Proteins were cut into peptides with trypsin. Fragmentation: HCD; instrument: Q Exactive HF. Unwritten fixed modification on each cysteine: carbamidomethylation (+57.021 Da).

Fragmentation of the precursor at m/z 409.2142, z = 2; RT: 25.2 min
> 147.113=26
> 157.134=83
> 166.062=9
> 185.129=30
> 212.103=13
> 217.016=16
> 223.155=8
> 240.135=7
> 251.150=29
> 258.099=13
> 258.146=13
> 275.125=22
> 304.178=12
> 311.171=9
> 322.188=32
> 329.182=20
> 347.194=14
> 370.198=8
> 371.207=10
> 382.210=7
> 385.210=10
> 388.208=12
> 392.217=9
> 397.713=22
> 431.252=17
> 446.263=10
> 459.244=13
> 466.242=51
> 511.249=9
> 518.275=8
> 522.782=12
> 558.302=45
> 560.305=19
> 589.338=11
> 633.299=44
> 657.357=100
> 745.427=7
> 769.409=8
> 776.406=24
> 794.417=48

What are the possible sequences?
AIDFSHK
Estimated confidence: very strong
Other possibilities: -

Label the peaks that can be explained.
157.13 is a(2) | 633.30 is y(5) | 185.13 is b(2) | 147.11 is y(1) | 371.21 is y(3) | 518.28 is y(4)